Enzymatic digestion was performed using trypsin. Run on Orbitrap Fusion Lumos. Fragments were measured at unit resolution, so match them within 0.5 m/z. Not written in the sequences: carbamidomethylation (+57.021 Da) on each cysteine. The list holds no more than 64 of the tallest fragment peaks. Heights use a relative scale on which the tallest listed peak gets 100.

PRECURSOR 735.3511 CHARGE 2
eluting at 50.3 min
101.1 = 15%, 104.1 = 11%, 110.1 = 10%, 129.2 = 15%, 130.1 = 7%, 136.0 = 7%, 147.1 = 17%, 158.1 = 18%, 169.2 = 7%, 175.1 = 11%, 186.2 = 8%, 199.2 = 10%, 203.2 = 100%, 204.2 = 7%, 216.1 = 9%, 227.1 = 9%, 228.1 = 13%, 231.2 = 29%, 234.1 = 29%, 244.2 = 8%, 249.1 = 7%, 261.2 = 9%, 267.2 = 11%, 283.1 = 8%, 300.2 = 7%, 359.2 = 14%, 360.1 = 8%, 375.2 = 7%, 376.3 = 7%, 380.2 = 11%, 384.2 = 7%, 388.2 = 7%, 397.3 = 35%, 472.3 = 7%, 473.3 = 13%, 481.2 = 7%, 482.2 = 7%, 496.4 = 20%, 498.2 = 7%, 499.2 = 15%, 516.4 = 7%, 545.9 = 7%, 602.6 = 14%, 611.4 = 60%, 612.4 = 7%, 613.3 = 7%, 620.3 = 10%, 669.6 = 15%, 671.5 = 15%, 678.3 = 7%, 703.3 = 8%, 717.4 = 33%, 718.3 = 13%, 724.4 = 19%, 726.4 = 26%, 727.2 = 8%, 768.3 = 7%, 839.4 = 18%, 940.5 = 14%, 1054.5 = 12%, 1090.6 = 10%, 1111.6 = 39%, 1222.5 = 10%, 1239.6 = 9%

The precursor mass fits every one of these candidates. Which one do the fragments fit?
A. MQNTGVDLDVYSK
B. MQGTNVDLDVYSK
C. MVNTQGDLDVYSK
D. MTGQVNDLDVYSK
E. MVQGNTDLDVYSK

MVQGNTDLDVYSK, option E. Matched b and y ion counts: 9 for A, 8 for B, 11 for C, 8 for D and 15 for E.

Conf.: 0.99
Interpreted peaks: {"129.2": "y1-H2O", "136.0": "imm Y", "147.1": "y1", "203.2": "a2", "216.1": "y2-H2O", "231.2": "b2", "234.1": "y2", "359.2": "b3", "380.2": "y3-NH3", "388.2": "a4", "397.3": "y3", "496.4": "y4", "611.4": "y5", "612.4": "y5 iso1", "620.3": "y11²⁺", "724.4": "y6", "726.4": "precursor-H2O²⁺", "839.4": "y7", "940.5": "y8", "1054.5": "y9", "1111.6": "y10", "1222.5": "y11-NH3", "1239.6": "y11"}